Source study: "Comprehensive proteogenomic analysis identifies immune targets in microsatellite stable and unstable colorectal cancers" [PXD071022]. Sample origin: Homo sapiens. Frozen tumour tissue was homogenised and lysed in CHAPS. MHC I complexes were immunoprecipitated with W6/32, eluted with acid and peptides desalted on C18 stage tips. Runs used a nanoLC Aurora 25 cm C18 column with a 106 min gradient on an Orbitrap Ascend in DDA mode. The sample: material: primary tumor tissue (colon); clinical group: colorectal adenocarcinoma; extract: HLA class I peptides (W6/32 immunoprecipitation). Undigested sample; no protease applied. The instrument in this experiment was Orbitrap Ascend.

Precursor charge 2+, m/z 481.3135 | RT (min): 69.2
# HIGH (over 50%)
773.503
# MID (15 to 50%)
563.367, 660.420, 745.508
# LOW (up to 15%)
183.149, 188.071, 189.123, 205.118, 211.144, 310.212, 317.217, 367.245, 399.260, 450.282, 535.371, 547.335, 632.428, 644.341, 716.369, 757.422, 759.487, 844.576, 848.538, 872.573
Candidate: LPRPVPLVA
Confidence: almost certain, 99%
Modified residues: none | Elemental formula: C46H80N12O10 | Calculated monoisotopic mass: 960.6120 Da | Precursor mass error: +0.4 ppm | Share of listed intensity explained: 94% | Backbone bonds with an ion: 7 of 8 | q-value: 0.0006 | Protein match: Protein unc-93 homolog B1 (UNC93B1, Q9H1C4) | Protein's organism: Homo sapiens | Precursor neutral mass: 960.612 Da | Order not fixed by the main ion series: P4-V5
Fragment matches: 183.149 a2+; 189.123 y2+; 211.144 b2+; 310.212 internal VPL; 367.245 b3+; 399.260 y4+; 450.282 internal PRPV; 535.371 a5+; 547.335 internal PRPVP; 563.367 b5+; 632.428 a6+; 660.420 b6+; 745.508 a7+; 773.503 b7+; 844.576 a8+; 848.538 y8+; 872.573 b8+